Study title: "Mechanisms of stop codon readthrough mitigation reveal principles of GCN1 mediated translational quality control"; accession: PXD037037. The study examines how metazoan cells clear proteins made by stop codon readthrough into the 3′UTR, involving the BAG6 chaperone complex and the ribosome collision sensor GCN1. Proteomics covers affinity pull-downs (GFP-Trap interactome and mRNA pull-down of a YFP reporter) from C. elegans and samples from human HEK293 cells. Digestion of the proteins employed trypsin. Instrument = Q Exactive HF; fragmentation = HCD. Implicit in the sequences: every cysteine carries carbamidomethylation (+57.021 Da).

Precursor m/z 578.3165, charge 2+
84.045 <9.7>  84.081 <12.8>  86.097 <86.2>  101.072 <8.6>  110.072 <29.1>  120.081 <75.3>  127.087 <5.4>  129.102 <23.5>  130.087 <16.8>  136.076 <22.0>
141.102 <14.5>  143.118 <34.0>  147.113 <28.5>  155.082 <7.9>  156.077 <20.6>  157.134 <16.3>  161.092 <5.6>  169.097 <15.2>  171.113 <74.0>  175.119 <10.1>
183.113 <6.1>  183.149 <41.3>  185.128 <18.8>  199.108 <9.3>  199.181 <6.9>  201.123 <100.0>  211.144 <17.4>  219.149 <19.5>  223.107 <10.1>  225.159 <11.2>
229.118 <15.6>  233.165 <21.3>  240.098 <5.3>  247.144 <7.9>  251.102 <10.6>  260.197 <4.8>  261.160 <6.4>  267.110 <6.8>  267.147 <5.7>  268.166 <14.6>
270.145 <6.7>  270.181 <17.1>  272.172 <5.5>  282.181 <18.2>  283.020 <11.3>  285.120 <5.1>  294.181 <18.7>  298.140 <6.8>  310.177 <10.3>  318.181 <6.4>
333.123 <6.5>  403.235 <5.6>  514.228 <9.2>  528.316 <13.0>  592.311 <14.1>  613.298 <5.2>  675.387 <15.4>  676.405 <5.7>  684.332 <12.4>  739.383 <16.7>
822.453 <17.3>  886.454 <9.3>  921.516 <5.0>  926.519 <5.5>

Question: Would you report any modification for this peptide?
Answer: Yes; oxidation on M8.

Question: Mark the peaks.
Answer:
147.11 → y1 +K
260.20 → y2 +I
592.31 → y6
739.38 → y7 +F
886.45 → y8 +F
171.11 → b2 +VA
270.18 → b3 +V
129.10 → y1-H2O
130.09 → y1-NH3
528.32 → y6-CH4SO
675.39 → y7-CH4SO
822.45 → y8-CH4SO
921.52 → y9-CH4SO
143.12 → a2
318.18 → int. AVF
333.12 → int. GGM[+15.9949]A
84.08 → immonium K-NH3
86.10 → immonium L/I
120.08 → immonium F

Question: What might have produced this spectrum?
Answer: VAVFFGGM[+15.9949]AIK [99%]

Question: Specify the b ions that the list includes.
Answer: b2 and b3.

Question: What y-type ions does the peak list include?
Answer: y1, y2, y6, y7 and y8.

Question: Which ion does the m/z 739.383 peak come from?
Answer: At m/z 739.383 the ion is y7, which denotes the last 7 residues (FGGMAIK), charge 1+.

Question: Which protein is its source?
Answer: Spliceosome RNA helicase DDX39B homolog (hel-1, Q18212, Caenorhabditis elegans), residues 141 to 151.